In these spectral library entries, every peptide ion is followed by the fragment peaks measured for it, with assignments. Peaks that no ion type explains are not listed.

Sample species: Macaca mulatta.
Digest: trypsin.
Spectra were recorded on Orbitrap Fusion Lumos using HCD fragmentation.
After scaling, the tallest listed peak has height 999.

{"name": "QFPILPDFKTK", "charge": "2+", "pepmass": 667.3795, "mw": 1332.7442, "peak_list": [[120.081,91,"imm(F)"],[129.102,115,"y1-H2O"],[183.149,270,"int. PI-CO"],[211.144,232,"int. PI"],[248.139,542,"a2"],[258.124,184,"b2-H2O"],[259.106,57,"b2-NH3"],[276.135,149,"b2"],[276.169,52,"int. FK"],[324.228,111,"int. PIL"],[356.161,175,"b3-NH3"],[376.257,33,"y3"],[424.752,44,"y7^2"],[469.246,112,"b4-NH3"],[488.252,85,"int. PDFK"],[523.325,136,"y4"],[529.817,185,"y9^2"],[581.340,36,"b5-H2O"],[638.347,35,"y5"],[658.875,132,"p-NH3^2"],[735.405,839,"y6"],[793.427,36,"b7-H2O"],[848.488,361,"y7"],[961.568,130,"y8"],[1040.606,39,"y9-H2O"],[1058.624,999,"y9"]]}
Assignment confidence: 0.99